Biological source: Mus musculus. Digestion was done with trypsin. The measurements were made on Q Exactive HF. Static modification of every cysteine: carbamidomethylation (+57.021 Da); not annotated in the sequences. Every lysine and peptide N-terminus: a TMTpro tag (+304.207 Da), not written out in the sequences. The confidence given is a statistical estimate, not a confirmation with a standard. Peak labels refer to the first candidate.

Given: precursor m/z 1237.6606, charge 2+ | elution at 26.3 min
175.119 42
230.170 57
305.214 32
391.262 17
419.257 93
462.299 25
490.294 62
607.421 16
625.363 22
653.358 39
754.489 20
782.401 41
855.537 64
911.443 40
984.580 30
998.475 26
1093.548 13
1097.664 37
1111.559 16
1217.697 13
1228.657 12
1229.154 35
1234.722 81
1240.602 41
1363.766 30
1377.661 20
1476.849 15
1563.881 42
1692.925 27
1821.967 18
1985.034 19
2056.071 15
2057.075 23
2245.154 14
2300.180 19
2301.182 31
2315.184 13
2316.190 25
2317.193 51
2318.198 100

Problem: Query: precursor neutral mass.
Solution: It comes to 2473.307 Da, via (m/z − 1.00728) × 2.

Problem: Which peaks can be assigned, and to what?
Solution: 175.119: y1; 305.214: intact tag; 391.262: a1; 419.257: b1; 462.299: a2; 490.294: b2; 607.421: y2; 625.363: a3; 653.358: b3; 754.489: y3; 782.401: b4; 855.537: y4; 911.443: b5; 984.580: y5; 998.475: b6; 1093.548: b7-H2O; 1097.664: y6; 1111.559: b7; 1217.697: y7-NH3; 1228.657: precursor-H2O++; 1229.154: precursor-NH3++; 1234.722: y7; 1240.602: b8; 1363.766: y8; 1377.661: b9; 1476.849: y9; 1563.881: y10; 1692.925: y11; 1821.967: y12; 1985.034: y13; 2056.071: y14; 2057.075: y14 isotope

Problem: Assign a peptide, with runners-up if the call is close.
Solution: NAYEESLEHLETFKR
Chance of being right: 0.99

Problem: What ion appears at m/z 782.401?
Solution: Peak at m/z 782.401, assigned b4: the first 4 residues (NAYE), charge 1+.

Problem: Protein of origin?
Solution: Myosin-6 (Myh6, Q02566), residues 1488 to 1502 (not unique: other genes encoding it, 1).

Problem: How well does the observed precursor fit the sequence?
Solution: The error is -1.3 ppm relative to the theoretical m/z of 1237.6622.

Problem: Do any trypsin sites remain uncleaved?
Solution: The number of missed sites is 1: after K14.